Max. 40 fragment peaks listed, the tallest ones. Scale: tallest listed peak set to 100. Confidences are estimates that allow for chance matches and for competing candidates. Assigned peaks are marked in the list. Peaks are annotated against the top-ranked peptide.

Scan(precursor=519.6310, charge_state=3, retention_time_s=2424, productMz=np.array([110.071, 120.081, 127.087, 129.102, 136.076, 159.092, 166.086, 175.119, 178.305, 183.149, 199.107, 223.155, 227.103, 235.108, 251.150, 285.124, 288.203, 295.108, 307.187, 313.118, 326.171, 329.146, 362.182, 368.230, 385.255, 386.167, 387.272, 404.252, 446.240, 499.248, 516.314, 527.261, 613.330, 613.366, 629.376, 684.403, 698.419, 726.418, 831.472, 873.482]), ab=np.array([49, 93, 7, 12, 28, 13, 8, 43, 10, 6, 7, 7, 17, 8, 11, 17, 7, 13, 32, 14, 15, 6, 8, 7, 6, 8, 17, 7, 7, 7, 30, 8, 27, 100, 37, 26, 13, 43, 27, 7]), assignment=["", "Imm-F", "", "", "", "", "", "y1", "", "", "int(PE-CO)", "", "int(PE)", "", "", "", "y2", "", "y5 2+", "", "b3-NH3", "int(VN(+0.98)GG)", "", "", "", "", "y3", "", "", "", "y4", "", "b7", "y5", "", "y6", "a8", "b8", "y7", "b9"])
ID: KVN(+0.98)GGVGIFAPEVIR (confidence 90%)
Modifications: deamidation on N3; Error: -0.7 ppm; Matched intensity: 63%; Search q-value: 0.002; Species: Scylla paramamosain; Order taken from the database: K1-G7

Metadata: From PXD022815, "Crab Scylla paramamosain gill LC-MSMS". Derived from Scylla paramamosain. Digestion of the proteins employed trypsin. Tandem mass spectra were obtained on Orbitrap Fusion Lumos by means of HCD fragmentation.